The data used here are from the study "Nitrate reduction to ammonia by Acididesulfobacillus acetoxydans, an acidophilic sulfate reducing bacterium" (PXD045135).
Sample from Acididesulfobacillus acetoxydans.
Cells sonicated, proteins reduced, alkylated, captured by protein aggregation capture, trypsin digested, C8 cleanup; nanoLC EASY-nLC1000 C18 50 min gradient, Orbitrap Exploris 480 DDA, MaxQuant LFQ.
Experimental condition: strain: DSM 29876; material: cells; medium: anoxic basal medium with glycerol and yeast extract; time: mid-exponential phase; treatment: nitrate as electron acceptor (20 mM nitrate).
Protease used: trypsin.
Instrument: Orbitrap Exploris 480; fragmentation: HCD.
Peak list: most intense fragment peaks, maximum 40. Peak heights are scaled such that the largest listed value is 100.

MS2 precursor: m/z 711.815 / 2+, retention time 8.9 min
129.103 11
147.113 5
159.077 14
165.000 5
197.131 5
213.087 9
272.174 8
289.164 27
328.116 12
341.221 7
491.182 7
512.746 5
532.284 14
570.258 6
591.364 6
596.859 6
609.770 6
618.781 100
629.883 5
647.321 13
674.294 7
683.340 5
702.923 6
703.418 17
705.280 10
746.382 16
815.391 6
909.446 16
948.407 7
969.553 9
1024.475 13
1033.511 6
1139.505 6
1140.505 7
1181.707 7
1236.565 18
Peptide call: GEPDDYVDKDNR
Confidence: 99%
Calculated monoisotopic mass: 1421.6059 Da; Bonds covered: 8 of 11; Taxon: Acididesulfobacillus acetoxydans; Precursor neutral mass: 1421.615 Da
Interpreted peaks:
mz,ion
618.781,y10++
289.164,y2+
1236.565,y10+
746.382,y6+
909.446,y7+
159.077,a2+
532.284,y4+
647.321,y5+
1024.475,y8+
328.116,int PDD
705.280,int PDDYVD
213.087,int PD
674.294,y11-H2O++
491.182,int PDDY
1140.505,y9+ isotope
1139.505,y9+
570.258,y9++
609.770,y10-H2O++
512.746,y8++